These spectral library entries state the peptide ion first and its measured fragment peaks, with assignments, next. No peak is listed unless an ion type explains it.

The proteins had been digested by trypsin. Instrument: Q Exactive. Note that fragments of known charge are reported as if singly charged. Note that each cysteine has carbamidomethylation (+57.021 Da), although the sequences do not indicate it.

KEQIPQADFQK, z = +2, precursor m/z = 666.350
* [101.071,3] "Q immonium"
* [102.055,1] "E immonium"
* [129.102,10] "y_1-H2O"
* [130.086,4] "y_1-NH3"
* [147.112,6] "y_1"
* [240.133,3] "b_2-H2O"
* [257.160,4] "y_2-H2O"
* [258.143,7] "b_2"
* [275.172,2] "y_2"
* [386.203,4] "b_3"
* [465.236,1] "y_8-NH3²⁺"
* [473.751,1] "y_8²⁺"
* [602.307,2] "y_10²⁺"
* [929.466,11] "y_8-NH3"
* [1057.525,13] "b_9"
* [1074.551,3] "y_9"
* [1185.582,4] "b_10"
* [1186.561,1] "y_10-NH3"
* [1331.691,100] "precursor"
Confidence: 95%

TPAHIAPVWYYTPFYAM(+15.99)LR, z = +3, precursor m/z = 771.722
* [110.071,10] "H immonium"
* [120.080,15] "F immonium"
* [136.075,100] "Y immonium"
* [159.091,39] "W immonium"
* [169.097,2] "int(PA)"
* [169.133,7] "int(PV-CO)"
* [171.112,3] "a_2"
* [175.118,7] "y_1"
* [197.127,6] "int(PV)"
* [199.107,2] "b_2"
* [237.122,3] "int(YT-CO)"
* [245.127,8] "y_4-NH3²⁺"
* [251.149,2] "int(HI)"
* [265.118,5] "int(YT)"
* [288.202,2] "y_2"
* [299.137,5] "int(YY-CO)"
* [327.131,3] "int(YY)"
* [379.206,2] "a_4"
* [383.203,3] "int(PVW)"
* [407.201,5] "b_4"
* [408.192,2] "int(PFY)"
* [419.237,2] "int(PAHI)"
* [442.275,3] "y_4-CH4SO"
* [490.273,4] "int(PAHIA)"
* [506.272,7] "y_4"
* [520.286,8] "b_5"
* [573.307,3] "b_6-H2O"
* [591.322,13] "b_6"
* [605.336,7] "y_5-CH4SO"
* [669.336,16] "y_5"
* [752.407,4] "y_6-CH4SO"
* [787.443,18] "b_8"
* [816.398,10] "y_6"
* [849.457,51] "y_7-CH4SO"
* [913.454,57] "y_7"
* [950.508,5] "y_8-CH4SO"
* [973.520,25] "b_9"
* [1014.494,7] "y_8"
* [1136.579,11] "b_10"
* [1159.547,3] "y_9-H2O"
Confidence: 99%

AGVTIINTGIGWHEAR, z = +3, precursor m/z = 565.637
* [101.071,28] "a_2"
* [110.071,100] "H immonium"
* [129.065,16] "b_2"
* [159.091,13] "W immonium"
* [175.118,27] "y_1"
* [228.133,26] "b_3"
* [246.155,22] "y_2"
* [311.170,23] "b_4-H2O"
* [329.180,16] "b_4"
* [338.144,20] "int(HEA)"
* [512.255,19] "y_4"
* [698.334,12] "y_5"
* [755.354,61] "y_6"
* [925.454,40] "y_8"
* [1026.504,36] "y_9"
* [1140.546,32] "y_10"
* [1253.629,25] "y_11"
Confidence: 99%

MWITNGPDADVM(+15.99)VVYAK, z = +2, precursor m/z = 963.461
* [104.053,16] "M immonium"
* [129.102,12] "y_1-H2O"
* [130.086,7] "y_1-NH3"
* [136.075,11] "Y immonium"
* [147.112,14] "y_1"
* [155.081,2] "int(GP)"
* [159.091,14] "W immonium"
* [172.071,2] "int(NG)"
* [187.143,4] "int(IT-CO)"
* [197.127,3] "int(IT-H2O)"
* [200.140,2] "y_2-H2O"
* [201.123,4] "y_2-NH3"
* [213.086,3] "int(PD)"
* [215.138,9] "int(IT)"
* [216.097,3] "int(TN)"
* [218.149,12] "y_2"
* [247.111,2] "int(VM(+15.99))"
* [270.107,3] "int(GPD)"
* [272.174,5] "int(WI-CO)"
* [290.131,68] "a_2"
* [300.169,3] "int(WI)"
* [318.126,100] "b_2"
* [346.178,2] "int(VM(+15.99)V)"
* [381.212,23] "y_3"
* [383.206,4] "int(WIT-H2O)"
* [386.202,3] "int(ITNG)"
* [399.150,4] "int(PDAD)"
* [401.216,3] "int(WIT)"
* [431.210,12] "b_3"
* [461.203,2] "int(DVM(+15.99)V)"
* [480.280,8] "y_4"
* [514.249,3] "b_4-H2O"
* [532.252,4] "b_4"
* [579.350,3] "y_5"
* [662.387,3] "y_6-CH4SO"
* [686.293,2] "b_6-NH3"
* [703.322,2] "b_6"
* [726.378,3] "y_6"
* [825.453,3] "y_7"
* [876.477,3] "y_8-CH4SO"
* [1011.518,3] "y_9"
* [1216.609,3] "y_12-CH4SO"
* [1223.588,13] "y_11"
* [1280.612,7] "y_12"
Confidence: 99%

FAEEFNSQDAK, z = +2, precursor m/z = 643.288
* [101.071,10] "Q immonium"
* [102.055,5] "E immonium"
* [120.080,100] "F immonium"
* [129.102,21] "y_1-H2O"
* [130.086,6] "y_1-NH3"
* [147.112,7] "y_1"
* [173.092,5] "int(AE-CO)"
* [191.117,42] "a_2"
* [201.086,8] "int(AE)"
* [202.083,2] "int(NS)"
* [218.149,11] "y_2"
* [219.112,28] "b_2"
* [231.096,2] "int(EE-CO)"
* [241.082,4] "int(EE-H2O)"
* [259.089,6] "int(EE)"
* [262.118,3] "int(FN)"
* [331.125,2] "int(SQD)"
* [333.175,6] "y_3"
* [348.152,7] "b_3"
* [443.224,3] "y_4-H2O"
* [548.265,11] "y_5"
* [645.281,4] "y_6-NH3"
* [662.307,13] "y_6"
* [809.373,17] "y_7"
* [938.415,10] "y_8"
* [1067.461,10] "y_9"
* [1138.490,4] "y_10"
Confidence: 99%

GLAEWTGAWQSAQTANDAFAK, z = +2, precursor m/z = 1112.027
* [120.081,17] "F immonium"
* [129.102,22] "y_1-H2O"
* [130.086,17] "y_1-NH3"
* [143.117,37] "a_2"
* [147.113,29] "y_1"
* [159.077,10] "int(TG)"
* [159.091,100] "W immonium"
* [171.112,60] "b_2"
* [173.092,11] "int(TA)"
* [200.139,13] "y_2-H2O"
* [201.086,73] "int(AE)"
* [212.102,10] "int(QT-H2O)"
* [218.149,41] "y_2"
* [230.112,10] "int(QT)"
* [242.149,69] "b_3"
* [288.134,16] "int(WT)"
* [301.111,11] "int(AND)"
* [315.144,21] "int(WQ)"
* [343.197,23] "a_4"
* [345.155,9] "int(WTG)"
* [365.215,35] "y_3"
* [371.189,25] "b_4"
* [387.163,14] "int(AEW)"
* [416.189,13] "int(WTGA)"
* [436.254,49] "y_4"
* [551.278,21] "y_5"
* [557.265,25] "b_5"
* [640.301,17] "b_6-H2O"
* [658.314,20] "b_6"
* [665.323,36] "y_6"
* [736.357,42] "y_7"
* [768.367,25] "b_8-H2O"
* [786.372,20] "b_8"
* [837.410,37] "y_8"
* [948.439,9] "y_9-NH3"
* [965.457,11] "y_9"
* [1036.504,26] "y_10"
* [1123.532,49] "y_11"
* [1234.544,30] "y_12-NH3"
* [1251.574,20] "y_12"
Confidence: 99%